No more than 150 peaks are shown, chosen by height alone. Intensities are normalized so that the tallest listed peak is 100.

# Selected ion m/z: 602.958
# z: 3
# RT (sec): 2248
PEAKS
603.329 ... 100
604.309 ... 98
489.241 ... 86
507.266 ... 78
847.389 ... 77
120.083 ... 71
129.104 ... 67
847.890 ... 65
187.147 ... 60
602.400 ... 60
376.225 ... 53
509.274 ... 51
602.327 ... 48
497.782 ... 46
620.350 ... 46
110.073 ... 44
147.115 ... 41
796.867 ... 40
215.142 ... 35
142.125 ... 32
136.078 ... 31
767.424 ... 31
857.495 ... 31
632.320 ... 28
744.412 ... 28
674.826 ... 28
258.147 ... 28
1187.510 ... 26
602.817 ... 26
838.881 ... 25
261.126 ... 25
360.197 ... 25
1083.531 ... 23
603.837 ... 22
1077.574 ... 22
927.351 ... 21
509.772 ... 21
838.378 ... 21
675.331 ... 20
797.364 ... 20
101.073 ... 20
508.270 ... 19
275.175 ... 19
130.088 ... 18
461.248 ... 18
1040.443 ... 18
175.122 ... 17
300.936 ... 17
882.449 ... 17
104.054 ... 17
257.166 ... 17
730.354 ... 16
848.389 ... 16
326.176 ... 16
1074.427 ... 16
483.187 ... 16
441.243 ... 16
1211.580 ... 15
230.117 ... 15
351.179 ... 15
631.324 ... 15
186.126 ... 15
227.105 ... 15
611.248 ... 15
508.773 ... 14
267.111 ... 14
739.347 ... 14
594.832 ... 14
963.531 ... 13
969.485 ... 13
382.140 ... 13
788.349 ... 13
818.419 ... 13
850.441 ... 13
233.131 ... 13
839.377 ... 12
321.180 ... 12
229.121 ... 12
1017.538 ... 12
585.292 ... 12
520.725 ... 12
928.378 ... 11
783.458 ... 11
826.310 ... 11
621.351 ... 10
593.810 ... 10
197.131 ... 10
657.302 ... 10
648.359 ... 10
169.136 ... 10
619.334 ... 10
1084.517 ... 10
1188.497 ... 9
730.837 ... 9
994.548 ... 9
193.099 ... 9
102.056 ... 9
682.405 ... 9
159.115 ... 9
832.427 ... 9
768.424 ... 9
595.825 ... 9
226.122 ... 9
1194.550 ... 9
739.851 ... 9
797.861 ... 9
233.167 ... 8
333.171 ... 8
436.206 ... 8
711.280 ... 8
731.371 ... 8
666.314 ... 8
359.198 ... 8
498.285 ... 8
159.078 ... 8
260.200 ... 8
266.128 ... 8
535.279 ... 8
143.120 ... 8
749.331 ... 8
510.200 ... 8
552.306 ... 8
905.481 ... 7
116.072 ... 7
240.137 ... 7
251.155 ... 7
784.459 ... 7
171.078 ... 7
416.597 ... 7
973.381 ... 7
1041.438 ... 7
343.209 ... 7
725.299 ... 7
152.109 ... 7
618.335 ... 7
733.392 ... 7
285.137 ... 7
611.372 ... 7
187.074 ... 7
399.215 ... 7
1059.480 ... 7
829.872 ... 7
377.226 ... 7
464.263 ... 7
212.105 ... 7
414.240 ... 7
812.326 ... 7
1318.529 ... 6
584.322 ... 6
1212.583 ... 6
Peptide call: ITDEHQNSDFIMTQK
Reliability: confident, 99%
Also possible: none found
PTMs: none
Formula: C76H119N21O28S
Calculated monoisotopic mass: 1805.8254 Da
Backbone bonds with an ion: 14 of 14
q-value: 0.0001
Observed mass: 1805.852 Da
Ions assigned: y4+ 507.266; y14++ 847.389; Imm-F 120.083; y1-H2O+ 129.104; y14++ iso1 847.890; a2+ 187.147; y3+ 376.225; y5+ 620.350; Imm-H 110.073; y1+ 147.115; y13++ 796.867; b2+ 215.142; y6+ 767.424; y11++ 674.826; y2-NH3+ 258.147; b10+ 1187.510; y14-NH3++ 838.881; y9+ 1083.531; b7+ 838.378; y11++ iso1 675.331; y13++ iso1 797.364; Imm-Q 101.073; y4+ iso1 508.270; y2+ 275.175; y1-NH3+ 130.088; b9+ 1040.443; y7+ 882.449; Imm-M 104.054; y2-H2O+ 257.166; y14++ iso2 848.389; int TDEH 483.187; y10+ 1211.580; int TQ 230.117; int EH 267.111; y12++ 739.347; y8+ 969.485; int DEH 382.140; y13-NH3++ 788.349; y14-NH3++ iso1 839.377; b9++ 520.725; y5+ iso1 621.351; b2-H2O+ 197.131; y12-NH3++ 730.837; Imm-E 102.056; y6+ iso1 768.424; y10-NH3+ 1194.550; y12++ iso1 739.851; y13++ iso2 797.861; y11-NH3++ 666.314; y3-NH3+ 359.198; int HQ 266.128; int DEHQ 510.200; b9+ iso1 1041.438; y3+ iso1 377.226; int TQ-H2O 212.105; y10+ iso1 1212.583

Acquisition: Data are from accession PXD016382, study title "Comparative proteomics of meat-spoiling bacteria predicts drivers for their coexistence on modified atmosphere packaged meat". Experimental condition: material: bacterial cells; medium: meat simulation medium; time: exponential growth phase. The digesting enzyme was trypsin. Fragmentation by HCD; spectra measured on Q Exactive HF-X.